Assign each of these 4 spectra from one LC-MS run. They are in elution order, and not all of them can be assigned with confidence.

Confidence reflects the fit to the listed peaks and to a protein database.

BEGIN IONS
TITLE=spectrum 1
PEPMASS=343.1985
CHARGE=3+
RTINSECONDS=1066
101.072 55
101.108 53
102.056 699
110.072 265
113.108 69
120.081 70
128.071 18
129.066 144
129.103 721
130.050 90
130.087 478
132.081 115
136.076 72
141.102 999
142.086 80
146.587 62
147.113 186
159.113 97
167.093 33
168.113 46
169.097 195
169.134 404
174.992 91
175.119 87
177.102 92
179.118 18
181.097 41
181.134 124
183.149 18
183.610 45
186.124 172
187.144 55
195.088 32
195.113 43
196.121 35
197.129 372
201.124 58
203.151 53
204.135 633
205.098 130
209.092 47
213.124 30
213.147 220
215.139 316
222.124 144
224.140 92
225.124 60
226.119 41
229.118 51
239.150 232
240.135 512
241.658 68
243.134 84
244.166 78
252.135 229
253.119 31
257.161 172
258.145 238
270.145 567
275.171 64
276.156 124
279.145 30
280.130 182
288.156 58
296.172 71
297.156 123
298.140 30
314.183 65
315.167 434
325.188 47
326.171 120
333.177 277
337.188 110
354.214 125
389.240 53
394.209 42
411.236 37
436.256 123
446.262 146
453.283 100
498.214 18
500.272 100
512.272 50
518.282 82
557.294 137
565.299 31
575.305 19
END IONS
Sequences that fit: {"KQPVEIE[Carbamidomethyl]K": "toss-up", "[Carbamidomethyl]-KQPVEIEK": "long shot", "KQPVEIEK[Carbamidomethyl]": "long shot", "K[Carbamidomethyl]QPVEIEK": "long shot"}
The peaks do not settle the modification site.
Interpreted peaks for the leading candidate: imm. Q (101.072); a1 (101.108); imm. E (102.056); b2-H2O 2+ (120.081); y1-H2O (129.103); y1-NH3 (130.087); y1 (147.113); y2 2+ (167.093); b3-NH3 2+ (169.097); b2-H2O (239.150); b2-NH3 (240.135); b2 (257.161); y4 2+ (288.156); y2-H2O (315.167); int QPV (325.188); int PVE (326.171); y2 (333.177); b3 (354.214); b4-NH3 (436.256); y3 (446.262); b4 (453.283); y4-H2O (557.294); b5-NH3 (565.299); y4 (575.305)

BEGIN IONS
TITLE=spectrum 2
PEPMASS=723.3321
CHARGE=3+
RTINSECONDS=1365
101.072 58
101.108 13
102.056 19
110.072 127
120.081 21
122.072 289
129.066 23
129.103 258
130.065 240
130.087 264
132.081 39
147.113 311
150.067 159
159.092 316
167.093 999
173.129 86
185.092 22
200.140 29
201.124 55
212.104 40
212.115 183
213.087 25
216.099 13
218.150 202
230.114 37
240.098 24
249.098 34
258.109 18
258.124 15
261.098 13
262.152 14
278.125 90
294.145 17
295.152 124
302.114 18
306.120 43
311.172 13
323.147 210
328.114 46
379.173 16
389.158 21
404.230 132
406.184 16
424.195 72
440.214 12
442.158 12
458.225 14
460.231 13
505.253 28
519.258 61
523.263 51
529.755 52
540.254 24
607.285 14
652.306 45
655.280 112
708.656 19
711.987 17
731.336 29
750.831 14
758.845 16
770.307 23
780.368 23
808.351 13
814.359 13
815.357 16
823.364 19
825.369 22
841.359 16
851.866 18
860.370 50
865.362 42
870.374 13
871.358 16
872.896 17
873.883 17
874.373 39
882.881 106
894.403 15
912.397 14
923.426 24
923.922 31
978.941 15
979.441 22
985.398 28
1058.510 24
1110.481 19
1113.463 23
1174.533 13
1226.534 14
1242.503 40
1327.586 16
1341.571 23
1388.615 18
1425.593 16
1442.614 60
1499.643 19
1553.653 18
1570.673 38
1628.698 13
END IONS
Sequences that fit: {"[Carbamidomethyl]-HQTVEQNTDGRNPDDWAK": "long shot", "H[Carbamidomethyl]QTVEQNTDGRNPDDWAK": "long shot"}
The peaks do not settle the modification site.
Interpreted peaks for the leading candidate: imm. Q (101.072); imm. K (101.108); imm. E (102.056); imm. H (110.072); y1-H2O (129.103); y1-NH3 (130.087); y1 (147.113); imm. W (159.092); a1 (167.093); int PD-CO (185.092); y2-H2O (200.140); y2-NH3 (201.124); int NP (212.104); int PD (213.087); int NT (216.099); y2 (218.150); int QT (230.114); int EQ-H2O (240.098); int EQ (258.109); int WA (258.124); a2 (295.152); int DW (302.114); b2-NH3 (306.120); b2 (323.147); int PDD (328.114); y3 (404.230); b3-H2O (406.184); b3 (424.195); int NPDD (442.158); int QTVE (458.225); b4-H2O (505.253); y4 (519.258); b4 (523.263); y9 2+ (529.755); b5 (652.306); y6 (731.336); y13 2+ (758.845); b6 (780.368); y14-H2O 2+ (814.359); y14 2+ (823.364); b14 2+ (825.369); y15 2+ (872.896); b15-H2O 2+ (873.883); b15-NH3 2+ (874.373); b15 2+ (882.881); b7 (894.403); y16 2+ (923.426); y16 2+ 13C (923.922); y17-NH3 2+ (978.941); y17-NH3 2+ 13C (979.441); y9 (1058.510); b9 (1110.481); y12 (1388.615); y13-NH3 (1499.643); y14-NH3 (1628.698)

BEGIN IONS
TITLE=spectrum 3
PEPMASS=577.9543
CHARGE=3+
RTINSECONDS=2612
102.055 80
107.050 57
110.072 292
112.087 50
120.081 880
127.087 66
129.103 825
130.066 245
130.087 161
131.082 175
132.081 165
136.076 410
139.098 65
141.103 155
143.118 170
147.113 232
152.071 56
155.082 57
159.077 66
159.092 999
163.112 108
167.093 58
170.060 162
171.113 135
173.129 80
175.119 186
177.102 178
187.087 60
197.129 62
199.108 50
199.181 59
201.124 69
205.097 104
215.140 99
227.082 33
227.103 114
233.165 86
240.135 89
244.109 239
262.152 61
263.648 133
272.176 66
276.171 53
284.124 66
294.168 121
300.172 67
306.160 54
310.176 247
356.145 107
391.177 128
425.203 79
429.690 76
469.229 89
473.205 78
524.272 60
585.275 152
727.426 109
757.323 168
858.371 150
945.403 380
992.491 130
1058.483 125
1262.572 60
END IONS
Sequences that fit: {"LGIWGFLSTGDEH[Carbamidomethyl]SR": "toss-up", "LGIWGFLSTGDE[Carbamidomethyl]HSR": "long shot"}
The peaks do not settle the modification site.
Interpreted peaks for the leading candidate: imm. E (102.055); imm. H (110.072); imm. R-NH3 (112.087); imm. F (120.081); a2 (143.118); imm. W (159.092); b2 (171.113); y1 (175.119); y2 (262.152); int WGF (391.177); y7 2+ (429.690); y8 2+ (473.205); y4 (585.275); y6 (757.323); y7 (858.371); y8 (945.403); y9 (1058.483); y11 (1262.572)

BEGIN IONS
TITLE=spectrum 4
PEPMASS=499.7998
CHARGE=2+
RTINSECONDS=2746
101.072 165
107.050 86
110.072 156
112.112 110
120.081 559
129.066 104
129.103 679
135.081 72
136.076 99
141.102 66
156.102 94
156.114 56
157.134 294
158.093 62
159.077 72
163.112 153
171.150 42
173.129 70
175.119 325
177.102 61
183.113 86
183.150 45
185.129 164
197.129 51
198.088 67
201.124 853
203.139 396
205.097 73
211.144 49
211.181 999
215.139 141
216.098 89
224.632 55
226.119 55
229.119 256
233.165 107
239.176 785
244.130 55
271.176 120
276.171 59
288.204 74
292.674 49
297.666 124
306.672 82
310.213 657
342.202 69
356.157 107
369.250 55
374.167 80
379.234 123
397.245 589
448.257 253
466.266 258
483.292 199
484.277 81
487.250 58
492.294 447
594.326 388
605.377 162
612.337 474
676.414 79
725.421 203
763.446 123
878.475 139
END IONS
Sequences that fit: {"[Delta:H(2)C(2)]-LVASSQLALA": "very likely"}
Interpreted peaks: imm. Q (101.072); a1 (112.112); y2-H2O (185.129); y2 (203.139); a2 (211.181); b2 (239.176); b3 (310.213); y4-H2O (369.250); int ASSQ (374.167); b4-H2O (379.234); b4 (397.245); b5-H2O (466.266); b5 (484.277); b6-H2O (594.326); b6 (612.337); b7 (725.421)

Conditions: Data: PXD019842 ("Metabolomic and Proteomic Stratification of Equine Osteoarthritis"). The sample was prepared from Equus caballus. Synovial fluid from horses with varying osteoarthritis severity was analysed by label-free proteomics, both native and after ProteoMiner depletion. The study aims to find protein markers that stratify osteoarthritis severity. Experimental condition: material: synovial fluid; extract: native (no depletion). Enzymatic digestion was performed using trypsin. Instrument used: Q Exactive.